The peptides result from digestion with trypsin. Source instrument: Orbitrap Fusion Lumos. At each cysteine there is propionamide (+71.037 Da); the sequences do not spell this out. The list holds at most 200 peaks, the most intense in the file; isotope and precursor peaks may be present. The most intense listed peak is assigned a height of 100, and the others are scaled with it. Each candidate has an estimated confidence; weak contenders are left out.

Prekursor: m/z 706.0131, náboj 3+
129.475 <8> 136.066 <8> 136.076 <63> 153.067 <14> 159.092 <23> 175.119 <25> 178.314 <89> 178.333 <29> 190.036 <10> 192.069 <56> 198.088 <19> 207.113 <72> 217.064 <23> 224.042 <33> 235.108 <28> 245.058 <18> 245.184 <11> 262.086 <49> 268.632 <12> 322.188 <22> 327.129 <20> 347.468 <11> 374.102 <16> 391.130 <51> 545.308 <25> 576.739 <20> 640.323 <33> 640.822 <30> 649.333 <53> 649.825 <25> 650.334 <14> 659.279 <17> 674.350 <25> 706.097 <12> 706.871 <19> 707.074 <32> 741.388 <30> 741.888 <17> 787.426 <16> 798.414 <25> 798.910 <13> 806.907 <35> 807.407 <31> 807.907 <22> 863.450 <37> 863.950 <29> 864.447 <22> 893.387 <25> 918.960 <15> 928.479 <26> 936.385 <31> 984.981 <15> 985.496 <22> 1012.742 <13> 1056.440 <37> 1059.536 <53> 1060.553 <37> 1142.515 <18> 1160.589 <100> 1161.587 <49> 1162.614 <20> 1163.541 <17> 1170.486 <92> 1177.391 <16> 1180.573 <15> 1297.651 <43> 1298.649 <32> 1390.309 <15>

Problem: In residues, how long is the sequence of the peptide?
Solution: Its length is 18 residues.

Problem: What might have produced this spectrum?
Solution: {"M[+15.9949]NELMALHTGQSLEQIER": 0.99}

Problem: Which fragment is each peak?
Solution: {"175.119": "y1", "198.088": "b2-CH4SO", "245.058": "b2-NH3", "262.086": "b2", "322.188": "int(ALH)", "327.129": "b3-CH4SO", "374.102": "b3-NH3", "391.130": "b3", "545.308": "y4", "640.323": "y11-H2O^2", "640.822": "y11-H2O^2+i", "649.333": "y11^2", "674.350": "y5", "741.388": "y13^2", "741.888": "y13^2+i", "787.426": "y6", "806.907": "y14^2", "807.407": "y14^2+i", "807.907": "y14^2+2i", "863.450": "y15^2", "863.950": "y15^2+i", "864.447": "y15^2+2i", "918.960": "y16-H2O^2", "984.981": "y17^2", "985.496": "y8-NH3", "1059.536": "y9", "1160.589": "y10", "1161.587": "y10+i", "1297.651": "y11", "1298.649": "y11+i"}